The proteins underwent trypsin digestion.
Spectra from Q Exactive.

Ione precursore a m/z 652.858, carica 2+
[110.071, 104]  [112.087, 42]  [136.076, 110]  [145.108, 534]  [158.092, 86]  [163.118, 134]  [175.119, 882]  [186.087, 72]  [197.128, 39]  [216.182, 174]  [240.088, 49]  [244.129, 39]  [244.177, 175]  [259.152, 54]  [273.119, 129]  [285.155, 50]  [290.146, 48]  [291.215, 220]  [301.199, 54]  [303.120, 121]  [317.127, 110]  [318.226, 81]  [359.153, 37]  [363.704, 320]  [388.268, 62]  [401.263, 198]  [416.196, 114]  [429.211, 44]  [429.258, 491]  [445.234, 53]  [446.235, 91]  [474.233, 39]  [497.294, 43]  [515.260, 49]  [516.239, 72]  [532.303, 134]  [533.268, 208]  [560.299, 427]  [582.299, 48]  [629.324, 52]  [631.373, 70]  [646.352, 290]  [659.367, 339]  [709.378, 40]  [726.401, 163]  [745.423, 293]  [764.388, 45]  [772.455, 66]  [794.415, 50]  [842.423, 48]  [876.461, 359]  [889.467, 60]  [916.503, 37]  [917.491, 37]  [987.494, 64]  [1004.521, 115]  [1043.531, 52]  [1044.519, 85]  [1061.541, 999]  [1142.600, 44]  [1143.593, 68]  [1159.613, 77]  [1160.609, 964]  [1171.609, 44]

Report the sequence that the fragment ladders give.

The precursor at m/z 652.858, charge 2+, has a neutral mass of 1303.701 Da.

y series, read from the C-terminus, beginning at water plus a proton (19.018):
y1 175.119: +156.101 = R
y2 290.146: +115.027 = D
y? 446.235: +156.089 = a mass that would fit R, or G + V
y? 533.268: +87.033 = S
y? 646.352: +113.084 = L/I
y? 745.423: +99.071 = V
y? 876.461: +131.038 = M
y? 1004.521: +128.060 = Q
y? 1061.541: +57.020 = G
From the final y ion to the whole peptide (MH+): 243.17 = V with the terminal +144.10

In the b series, reading runs from the N-terminus and begins at a proton (1.007):
b1 244.177: +243.170 = V with the terminal +144.10
b2 301.199: +57.022 = G
b3 429.258: +128.059 = Q
b4 560.299: +131.041 = M
b5 659.367: +99.068 = V
b6 772.455: +113.088 = L/I
b8 916.503: +144.048 = a mass that would fit G + S
Delta (MH+ - H2O - last b): 370.20 = an unassigned stretch

Across the two ladders, b 916.503 to the complement of y 446.235: 57.02 = G
Across the two ladders, b 916.503 to the complement of y 290.146: 99.07 = V

So the match is (itraq4)-VGQMVISGVDR, and its mass works out to 1303.704 Da. The steps do not tell L from I, so the letters chosen there are not shown by the ladders.

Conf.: very strong
Peak identities: 112.087 is immonium R-NH3, 145.108 is cleaved tag, 158.092 is y1-NH3, 175.119 is y1, 186.087 is int(GQ), 216.182 is a1, 244.129 is int(SGV), 244.177 is b1, 273.119 is y2-NH3, 290.146 is y2, 301.199 is b2, 317.127 is int(GQM), 401.263 is a3, 416.196 is int(GQMV), 429.211 is y4-NH3, 429.258 is b3, 446.235 is y4, 515.260 is y5-H2O, 516.239 is y5-NH3, 532.303 is a4, 533.268 is y5, 560.299 is b4, 629.324 is y6-NH3, 631.373 is a5, 646.352 is y6, 659.367 is b5, 745.423 is y7, 772.455 is b6, 876.461 is y8, 916.503 is b8, 987.494 is y9-NH3, 1004.521 is y9, 1043.531 is y10-H2O, 1044.519 is y10-NH3, 1061.541 is y10